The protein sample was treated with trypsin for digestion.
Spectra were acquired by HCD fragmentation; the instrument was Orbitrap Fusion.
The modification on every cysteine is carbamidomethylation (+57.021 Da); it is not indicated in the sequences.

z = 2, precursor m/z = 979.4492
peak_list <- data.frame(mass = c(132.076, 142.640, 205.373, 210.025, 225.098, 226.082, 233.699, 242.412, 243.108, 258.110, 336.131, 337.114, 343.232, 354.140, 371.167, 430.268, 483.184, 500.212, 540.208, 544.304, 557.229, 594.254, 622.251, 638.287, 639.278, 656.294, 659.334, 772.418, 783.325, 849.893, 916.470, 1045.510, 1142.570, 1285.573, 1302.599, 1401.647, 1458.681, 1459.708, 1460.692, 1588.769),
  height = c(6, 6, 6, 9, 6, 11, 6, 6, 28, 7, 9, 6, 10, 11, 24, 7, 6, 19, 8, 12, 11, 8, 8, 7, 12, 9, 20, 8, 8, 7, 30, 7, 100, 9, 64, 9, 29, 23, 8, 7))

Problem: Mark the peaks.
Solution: y_3 +PVK (343.232) | y_4 +S (430.268) | y_5 +N (544.304) | y_6 +D (659.334) | y_7 +I (772.418) | y_9 +GS (916.470) | y_10 +E (1045.510) | y_11 +P (1142.570) | y_12 +C (1302.599) | y_13 +V (1401.647) | y_14 +G (1458.681) | b_2 +NQ (243.108) | b_3 +Q (371.167) | b_4 +E (500.212) | b_5 +G (557.229) | b_6 +V (656.294) | y_12-17 (1285.573) | y_16-17^2 (849.893) | b_2-18 (225.098) | b_2-17 (226.082) | b_3-17 (354.140) | b_4-17 (483.184) | b_5-17 (540.208) | b_6-18 (638.287) | b_6-17 (639.278) | int(QE) (258.110)

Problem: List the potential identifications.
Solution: NQQEGVCPEGSIDNSPVK
Certainty: confident, 99%

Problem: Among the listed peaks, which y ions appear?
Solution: y3, y4, y5, y6, y7, y9, y10, y11, y12, y13 and y14.

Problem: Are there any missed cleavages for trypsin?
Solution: None.

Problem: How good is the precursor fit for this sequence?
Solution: Theoretical m/z = 979.4496, thus error = -0.4 ppm.

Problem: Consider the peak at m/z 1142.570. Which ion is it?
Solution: The signal at m/z 1142.570 is annotated y_11: the last 11 residues (PEGSIDNSPVK), charge 1+.